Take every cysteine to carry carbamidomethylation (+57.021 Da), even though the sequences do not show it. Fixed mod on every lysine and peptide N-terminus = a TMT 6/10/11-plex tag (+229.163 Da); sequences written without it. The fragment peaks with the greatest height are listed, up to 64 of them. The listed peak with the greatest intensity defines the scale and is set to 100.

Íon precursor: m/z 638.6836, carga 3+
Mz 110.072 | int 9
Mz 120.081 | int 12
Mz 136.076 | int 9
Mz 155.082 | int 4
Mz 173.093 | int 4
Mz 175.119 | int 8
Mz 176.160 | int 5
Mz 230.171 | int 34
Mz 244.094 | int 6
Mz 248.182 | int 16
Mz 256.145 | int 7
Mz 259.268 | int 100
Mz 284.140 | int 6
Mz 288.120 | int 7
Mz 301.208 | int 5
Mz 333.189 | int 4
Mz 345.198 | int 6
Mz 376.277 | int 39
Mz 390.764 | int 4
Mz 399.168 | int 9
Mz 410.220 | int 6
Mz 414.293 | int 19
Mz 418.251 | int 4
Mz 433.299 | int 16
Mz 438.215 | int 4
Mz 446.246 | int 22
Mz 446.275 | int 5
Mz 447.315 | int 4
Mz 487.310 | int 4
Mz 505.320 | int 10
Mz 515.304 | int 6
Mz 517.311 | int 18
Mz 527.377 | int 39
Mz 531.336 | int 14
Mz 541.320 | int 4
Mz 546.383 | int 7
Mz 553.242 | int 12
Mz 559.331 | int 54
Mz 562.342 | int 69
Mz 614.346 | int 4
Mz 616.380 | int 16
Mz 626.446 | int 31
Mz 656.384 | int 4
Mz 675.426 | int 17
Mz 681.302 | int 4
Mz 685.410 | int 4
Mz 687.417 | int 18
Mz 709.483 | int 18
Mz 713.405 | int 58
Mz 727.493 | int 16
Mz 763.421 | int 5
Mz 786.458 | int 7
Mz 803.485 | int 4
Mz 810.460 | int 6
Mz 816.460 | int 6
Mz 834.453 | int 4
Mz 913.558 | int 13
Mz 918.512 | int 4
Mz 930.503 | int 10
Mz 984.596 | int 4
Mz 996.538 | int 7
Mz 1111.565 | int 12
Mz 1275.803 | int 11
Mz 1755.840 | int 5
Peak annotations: y(1) +K at 376.28, y(2) +E at 505.32, y(3) +G at 562.34, y(4) +I at 675.43, y(5) +Q at 803.49, y(6) +N[Deamidated] at 918.51, b(1) +D at 345.20, b(2) +T at 446.25, b(3) +L at 559.33, b(4) +P at 656.38, b(5) +G at 713.41, b(6) +P at 810.46, b(7) +W at 996.54, b(8) +N[Deamidated] at 1111.57, y(2)-18 at 487.31, y(5)-17 at 786.46, b(3)-18 at 541.32, a(2) at 418.25, a(3) at 531.34, a(5) at 685.41, PWN[Deamidated] internal at 399.17, PGPW internal at 438.22, PGPWN[Deamidated] internal at 553.24, PGPWN[Deamidated]Q internal at 681.30, whole tag at 230.17
Leading candidate: DTLPGPWN[Deamidated]QIGEK [99%]
Calculated monoisotopic mass: 1913.0300 Da | Mass error: -0.5 ppm | Share of listed intensity explained: 46% | Source protein: Small ribosomal subunit protein bS1 homolog (ypfD, P38494) | Location: 257-269 | Species: Bacillus subtilis | Order not shown by the fragments: none

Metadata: The sample analysed here came from Bacillus subtilis PY79. Sample conditions: strain: PY79; material: mature spores; extract: high pH reversed-phase peptide fraction; fraction: 4. The proteins had been digested by trypsin. The mass spectrometer used for acquisition was Orbitrap Fusion.